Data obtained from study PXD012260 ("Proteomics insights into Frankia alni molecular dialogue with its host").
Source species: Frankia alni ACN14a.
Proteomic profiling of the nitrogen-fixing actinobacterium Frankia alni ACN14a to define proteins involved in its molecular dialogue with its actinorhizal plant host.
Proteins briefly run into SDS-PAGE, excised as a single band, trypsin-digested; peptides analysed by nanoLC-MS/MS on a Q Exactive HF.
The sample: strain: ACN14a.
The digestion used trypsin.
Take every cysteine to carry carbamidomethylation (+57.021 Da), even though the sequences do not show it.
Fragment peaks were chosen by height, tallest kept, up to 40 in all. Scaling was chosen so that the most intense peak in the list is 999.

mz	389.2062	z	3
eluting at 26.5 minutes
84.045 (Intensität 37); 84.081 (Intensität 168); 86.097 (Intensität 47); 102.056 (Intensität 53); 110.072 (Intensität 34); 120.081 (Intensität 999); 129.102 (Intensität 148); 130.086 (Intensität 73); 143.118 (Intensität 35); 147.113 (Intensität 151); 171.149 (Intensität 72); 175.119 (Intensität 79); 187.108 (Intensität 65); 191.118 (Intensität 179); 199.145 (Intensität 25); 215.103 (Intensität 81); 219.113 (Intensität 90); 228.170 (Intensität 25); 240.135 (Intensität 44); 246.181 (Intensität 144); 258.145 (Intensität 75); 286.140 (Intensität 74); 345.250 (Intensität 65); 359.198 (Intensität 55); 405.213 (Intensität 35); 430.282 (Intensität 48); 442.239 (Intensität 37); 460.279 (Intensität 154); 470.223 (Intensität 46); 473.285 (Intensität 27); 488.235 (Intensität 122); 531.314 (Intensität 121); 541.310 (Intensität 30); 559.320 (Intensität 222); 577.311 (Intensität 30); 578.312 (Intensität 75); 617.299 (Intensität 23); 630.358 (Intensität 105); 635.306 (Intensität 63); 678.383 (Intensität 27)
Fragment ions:
imm. E-H2O 84.045
imm. K-NH3 84.081
imm. E 102.056
imm. F 120.081
y1-H2O 129.102
y1-NH3 130.086
y1 147.113
internal VV-CO 171.149
internal DV-CO 187.108
internal FA-CO 191.118
internal VV 199.145
internal DV 215.103
internal FA 219.113
y2-H2O 228.170
b2-H2O 240.135
y2 246.181
b2 258.145
internal ADV 286.140
y3 345.250
y4 460.279
b4-H2O 470.223
b4 488.235
y5 531.314
b5-H2O 617.299
b5 635.306
y6 678.383
Proposed peptide: KETEFADVVK
Est. probability: 90%
Close rivals: n/a
Elemental formula: C52H84N12O18
Mass error: -5.0 ppm
Matched intensity: 78%
Bonds covered: 7 of 9
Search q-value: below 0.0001
Species: Frankia alni
Precursor neutral mass: 1164.597 Da